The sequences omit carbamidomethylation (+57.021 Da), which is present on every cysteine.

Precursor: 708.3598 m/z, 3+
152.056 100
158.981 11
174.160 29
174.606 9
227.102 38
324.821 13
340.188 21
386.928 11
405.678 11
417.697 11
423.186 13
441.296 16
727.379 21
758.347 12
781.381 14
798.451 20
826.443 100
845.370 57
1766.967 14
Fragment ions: y(7) 758.347 | y(8) 845.370 | y(8)²⁺ 423.186 | b(7) 727.379 | b(8) 826.443 | a(8) 798.451 | int. PEL 340.188
Best hit: RLADVDGVPELISAGNM(+15.99)GHR (confidence 0.60)

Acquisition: This sample is of Caenorhabditis elegans origin. Proteolytic enzyme: trypsin. Acquisition was done on Q Exactive. The peak lists were processed by MaxQuant, which moves fragments of known charge to their 1+ m/z.